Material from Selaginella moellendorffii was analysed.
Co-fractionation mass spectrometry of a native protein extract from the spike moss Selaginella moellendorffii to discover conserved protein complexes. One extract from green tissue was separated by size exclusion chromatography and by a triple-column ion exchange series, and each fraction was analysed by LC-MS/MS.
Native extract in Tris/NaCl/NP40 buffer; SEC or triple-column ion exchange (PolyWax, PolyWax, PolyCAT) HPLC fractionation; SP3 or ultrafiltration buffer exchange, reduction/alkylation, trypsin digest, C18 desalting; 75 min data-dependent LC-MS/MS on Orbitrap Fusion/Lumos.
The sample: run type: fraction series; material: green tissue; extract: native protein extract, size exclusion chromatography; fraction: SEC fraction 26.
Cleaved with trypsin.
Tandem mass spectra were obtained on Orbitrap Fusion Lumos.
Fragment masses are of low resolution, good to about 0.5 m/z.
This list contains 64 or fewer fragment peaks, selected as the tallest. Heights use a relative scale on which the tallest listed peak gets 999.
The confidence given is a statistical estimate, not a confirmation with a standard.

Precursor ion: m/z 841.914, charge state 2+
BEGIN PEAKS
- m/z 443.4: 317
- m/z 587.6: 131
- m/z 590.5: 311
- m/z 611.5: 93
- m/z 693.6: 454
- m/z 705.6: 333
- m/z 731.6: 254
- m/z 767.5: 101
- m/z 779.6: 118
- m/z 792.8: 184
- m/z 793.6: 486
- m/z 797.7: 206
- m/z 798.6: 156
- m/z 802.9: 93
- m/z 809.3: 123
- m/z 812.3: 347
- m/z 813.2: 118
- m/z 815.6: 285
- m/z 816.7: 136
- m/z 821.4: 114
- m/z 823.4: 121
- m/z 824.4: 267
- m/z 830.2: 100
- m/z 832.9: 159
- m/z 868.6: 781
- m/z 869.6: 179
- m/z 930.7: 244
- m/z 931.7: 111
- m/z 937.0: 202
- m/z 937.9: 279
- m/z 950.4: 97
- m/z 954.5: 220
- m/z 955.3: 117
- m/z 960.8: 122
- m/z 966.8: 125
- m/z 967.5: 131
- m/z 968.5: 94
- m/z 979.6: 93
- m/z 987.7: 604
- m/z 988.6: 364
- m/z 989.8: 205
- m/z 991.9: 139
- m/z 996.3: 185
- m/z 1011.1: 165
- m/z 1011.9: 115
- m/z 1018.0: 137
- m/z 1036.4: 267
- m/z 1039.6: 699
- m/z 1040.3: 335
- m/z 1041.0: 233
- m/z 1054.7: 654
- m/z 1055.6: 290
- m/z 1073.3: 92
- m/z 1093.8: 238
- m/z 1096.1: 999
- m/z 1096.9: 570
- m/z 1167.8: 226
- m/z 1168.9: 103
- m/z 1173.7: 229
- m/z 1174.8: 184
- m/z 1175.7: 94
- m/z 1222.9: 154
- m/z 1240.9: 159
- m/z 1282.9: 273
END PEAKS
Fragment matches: 443.4 -> y4, 590.5 -> y5, 705.6 -> y6, 868.6 -> y7, 1054.7 -> y8, 1167.8 -> y9, 1282.9 -> y10, 815.6 -> b7, 1093.8 -> b9, 1240.9 -> b10, 611.5 -> b6-18, 797.7 -> b7-18, 1222.9 -> b10-18, 816.7 -> b7+i, 869.6 -> y7+i, 1055.6 -> y8+i, 1168.9 -> y9+i
Best hit: LSTVDLWYDFPNGR
Certainty: almost certain
PTMs: none; Molecular formula: C78H111N19O23; Calculated mass: 1681.8100 Da; Neutral mass: 1681.813 Da